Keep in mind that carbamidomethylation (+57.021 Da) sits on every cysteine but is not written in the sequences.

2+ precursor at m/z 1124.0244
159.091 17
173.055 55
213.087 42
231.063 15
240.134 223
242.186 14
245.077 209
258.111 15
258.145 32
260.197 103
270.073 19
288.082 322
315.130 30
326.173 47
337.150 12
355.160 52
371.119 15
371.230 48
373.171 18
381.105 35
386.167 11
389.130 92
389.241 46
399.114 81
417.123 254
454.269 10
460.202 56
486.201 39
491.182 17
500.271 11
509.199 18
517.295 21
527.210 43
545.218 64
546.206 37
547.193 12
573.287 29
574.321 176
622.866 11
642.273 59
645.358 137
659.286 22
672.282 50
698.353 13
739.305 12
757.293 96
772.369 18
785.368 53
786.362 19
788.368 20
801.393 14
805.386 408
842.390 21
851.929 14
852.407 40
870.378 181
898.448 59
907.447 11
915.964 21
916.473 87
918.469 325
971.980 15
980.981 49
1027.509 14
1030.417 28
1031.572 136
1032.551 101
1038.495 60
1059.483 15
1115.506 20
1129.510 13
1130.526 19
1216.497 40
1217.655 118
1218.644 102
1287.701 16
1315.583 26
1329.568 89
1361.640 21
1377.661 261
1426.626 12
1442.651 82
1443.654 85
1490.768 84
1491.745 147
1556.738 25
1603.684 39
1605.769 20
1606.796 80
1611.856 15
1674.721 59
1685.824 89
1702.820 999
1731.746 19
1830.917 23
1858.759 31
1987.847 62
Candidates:
- GDDEKPDICWLLCAGQELK: secure, 99%
Molecular formula: C96H151N25O33S2
Theoretical neutral mass: 2246.0348 Da
Error: -0.2 ppm
Intensity explained: 81%
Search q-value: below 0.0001
From protein: Uncharacterized protein (SMACR_05197, A0A8S8ZSJ1)
Protein positions: 75-93
Taxon: Sordaria macrospora
Peptide ends: one end was not made by the enzyme
Matched peaks:
m/z 159.091: Imm-W
m/z 173.055: b2
m/z 213.087: internal PD
m/z 231.063: internal DD
m/z 240.134: internal EK-H2O
m/z 242.186: y2-H2O
m/z 245.077: internal DE
m/z 258.145: internal EK
m/z 260.197: y2
m/z 270.073: b3-H2O
m/z 288.082: b3
m/z 315.130: internal GQE
m/z 326.173: internal PDI
m/z 355.160: internal DEK-H2O
m/z 371.230: y3-H2O
m/z 373.171: internal DEK
m/z 386.167: internal AGQE
m/z 389.130: a4
m/z 389.241: y3
m/z 399.114: b4-H2O
m/z 417.123: b4
m/z 460.202: internal ICW
m/z 486.201: internal PDIC
m/z 500.271: y4-NH3
m/z 517.295: y4
m/z 527.210: b5-H2O
m/z 545.218: b5
m/z 573.287: internal ICWL
m/z 574.321: y5
m/z 642.273: b6
m/z 645.358: y6
m/z 672.282: internal PDICW
m/z 757.293: b7
m/z 785.368: internal PDICWL
m/z 788.368: y7-NH3
m/z 805.386: y7
m/z 842.390: a8
m/z 851.929: y14^2+
m/z 870.378: b8
m/z 907.447: y15-NH3^2+
m/z 915.964: y15^2+
m/z 918.469: y8
m/z 971.980: y16-NH3^2+
m/z 1030.417: b9
m/z 1031.572: y9
m/z 1115.506: precursor-NH3^2+
m/z 1216.497: b10
m/z 1217.655: y10
m/z 1329.568: b11
m/z 1377.661: y11
m/z 1442.651: b12
m/z 1443.654: b12 isotope
m/z 1490.768: y12
m/z 1605.769: y13
m/z 1685.824: y14-NH3
m/z 1702.820: y14
m/z 1830.917: y15
m/z 1987.847: b17

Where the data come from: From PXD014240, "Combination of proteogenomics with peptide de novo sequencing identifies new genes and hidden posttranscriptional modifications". This sample is of Sordaria macrospora origin. Sample conditions: strain: R19027 (wild type); genotype: wild type; genome: PRJNA391581; material: mycelium; time: 7 days; medium: BMM liquid medium; method: trypsin digestion, pH 8. Enzyme: trypsin.